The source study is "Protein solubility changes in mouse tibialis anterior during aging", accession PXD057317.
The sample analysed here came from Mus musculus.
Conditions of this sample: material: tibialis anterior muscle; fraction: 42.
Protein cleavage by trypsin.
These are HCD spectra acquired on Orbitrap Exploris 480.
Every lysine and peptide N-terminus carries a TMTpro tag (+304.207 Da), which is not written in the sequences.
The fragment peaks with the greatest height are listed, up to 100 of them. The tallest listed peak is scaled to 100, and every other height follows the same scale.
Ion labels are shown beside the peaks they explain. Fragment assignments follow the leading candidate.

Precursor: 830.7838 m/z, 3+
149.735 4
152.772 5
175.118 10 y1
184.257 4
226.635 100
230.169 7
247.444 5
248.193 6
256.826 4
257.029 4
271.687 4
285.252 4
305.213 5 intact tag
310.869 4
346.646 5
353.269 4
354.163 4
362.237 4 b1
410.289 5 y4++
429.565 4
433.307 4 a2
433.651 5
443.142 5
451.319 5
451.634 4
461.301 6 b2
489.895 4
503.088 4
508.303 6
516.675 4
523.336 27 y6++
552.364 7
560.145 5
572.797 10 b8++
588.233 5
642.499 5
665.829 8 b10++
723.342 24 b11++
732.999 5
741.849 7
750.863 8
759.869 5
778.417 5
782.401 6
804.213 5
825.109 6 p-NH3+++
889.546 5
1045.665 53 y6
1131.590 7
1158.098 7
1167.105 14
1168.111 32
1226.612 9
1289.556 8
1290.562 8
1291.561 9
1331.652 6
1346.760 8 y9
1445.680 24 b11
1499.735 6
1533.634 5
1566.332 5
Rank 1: GVPGREEDADDPEKIVR (prob. 0.90)
PTMs: only the fixed ones
Formula: C94[13C]14H178N26[15N]4O36
Calculated monoisotopic mass: 2489.3371 Da
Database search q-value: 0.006
Observed mass: 2489.330 Da